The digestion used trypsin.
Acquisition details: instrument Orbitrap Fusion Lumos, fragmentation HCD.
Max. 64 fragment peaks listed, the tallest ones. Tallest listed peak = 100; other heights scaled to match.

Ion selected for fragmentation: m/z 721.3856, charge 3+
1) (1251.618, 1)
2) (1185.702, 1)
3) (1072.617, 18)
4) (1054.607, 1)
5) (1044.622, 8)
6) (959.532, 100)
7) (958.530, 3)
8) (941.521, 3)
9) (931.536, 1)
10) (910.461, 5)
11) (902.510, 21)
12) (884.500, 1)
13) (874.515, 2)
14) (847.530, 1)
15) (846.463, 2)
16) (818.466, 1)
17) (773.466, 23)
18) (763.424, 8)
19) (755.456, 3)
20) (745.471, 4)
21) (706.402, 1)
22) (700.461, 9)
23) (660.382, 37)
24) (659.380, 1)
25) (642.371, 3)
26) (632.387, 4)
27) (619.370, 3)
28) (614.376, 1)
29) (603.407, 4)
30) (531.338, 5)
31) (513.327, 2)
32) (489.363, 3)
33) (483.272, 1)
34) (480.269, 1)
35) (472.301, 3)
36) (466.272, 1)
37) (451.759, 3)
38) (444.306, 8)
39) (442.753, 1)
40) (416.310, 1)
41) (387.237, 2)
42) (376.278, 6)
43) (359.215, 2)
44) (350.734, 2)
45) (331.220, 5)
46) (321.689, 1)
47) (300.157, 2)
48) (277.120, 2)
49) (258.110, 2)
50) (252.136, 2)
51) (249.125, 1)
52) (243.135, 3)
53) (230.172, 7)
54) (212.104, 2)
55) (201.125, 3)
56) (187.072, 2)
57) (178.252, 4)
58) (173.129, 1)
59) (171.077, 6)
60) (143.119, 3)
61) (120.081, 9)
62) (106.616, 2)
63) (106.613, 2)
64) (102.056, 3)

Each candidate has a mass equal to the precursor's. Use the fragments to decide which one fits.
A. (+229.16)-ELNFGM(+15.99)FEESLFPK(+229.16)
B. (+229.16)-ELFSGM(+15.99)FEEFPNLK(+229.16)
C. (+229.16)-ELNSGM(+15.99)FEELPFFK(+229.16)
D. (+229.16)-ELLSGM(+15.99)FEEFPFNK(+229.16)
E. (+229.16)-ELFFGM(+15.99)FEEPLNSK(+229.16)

Option B, (+229.16)-ELFSGM(+15.99)FEEFPNLK(+229.16). The matched b and y ions number 3 for A, 12 for B, 3 for C, 3 for D and 4 for E.

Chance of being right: 99%
Annotated peaks: 102.06 Imm-E, 120.08 Imm-F, 212.10 internal PN, 230.17 whole tag, 249.13 internal FE-CO, 277.12 internal FE, 331.22 a1, 350.73 y4²⁺, 359.22 b1, 376.28 y1, 444.31 a2, 472.30 b2, 489.36 y2, 603.41 y3, 619.37 b3, 700.46 y4, 706.40 b4, 763.42 b5, 846.46 b6-CH4SO, 847.53 y5, 910.46 b6, 1251.62 b9-CH4SO